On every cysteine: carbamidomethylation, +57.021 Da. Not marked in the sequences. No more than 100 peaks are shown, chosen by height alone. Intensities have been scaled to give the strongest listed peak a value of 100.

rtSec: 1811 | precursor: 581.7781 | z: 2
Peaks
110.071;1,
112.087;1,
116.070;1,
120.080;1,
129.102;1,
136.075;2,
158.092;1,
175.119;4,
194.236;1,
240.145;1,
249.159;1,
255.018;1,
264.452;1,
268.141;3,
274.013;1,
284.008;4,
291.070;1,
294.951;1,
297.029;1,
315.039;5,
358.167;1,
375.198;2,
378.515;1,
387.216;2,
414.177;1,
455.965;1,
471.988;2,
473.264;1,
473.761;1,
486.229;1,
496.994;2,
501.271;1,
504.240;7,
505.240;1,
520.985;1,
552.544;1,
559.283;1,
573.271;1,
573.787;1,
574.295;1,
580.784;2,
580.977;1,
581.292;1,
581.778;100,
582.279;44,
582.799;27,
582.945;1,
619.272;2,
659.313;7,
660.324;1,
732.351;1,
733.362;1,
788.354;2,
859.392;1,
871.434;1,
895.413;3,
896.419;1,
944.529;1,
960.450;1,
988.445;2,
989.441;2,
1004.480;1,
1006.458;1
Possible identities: {"[Gln->pyro-Glu]-QRYLDEAER": 0.99}
Mods: cyclisation to pyroglutamate on the N-terminus
Theoretical neutral mass: 1161.5415 Da
Precursor mass error: +0.2 ppm
Matched intensity: 74%
Backbone bonds with an ion: 7 of 8
Species: Homo sapiens
What each peak is:
- 112.087: R-NH3 immonium
- 136.075: Y immonium
- 158.092: y1-NH3
- 175.119: y1
- 240.145: a2
- 268.141: b2
- 375.198: y3
- 414.177: b3-NH3
- 486.229: y4-H2O
- 504.240: y4
- 505.240: y4 13C
- 581.778: prec++
- 582.279: prec++ 13C
- 619.272: y5
- 659.313: b5
- 732.351: y6
- 788.354: b6
- 859.392: b7
- 895.413: y7
- 896.419: y7 13C

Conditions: The specimen is from Homo sapiens. Digest: trypsin. For these spectra the fragmentation method was HCD.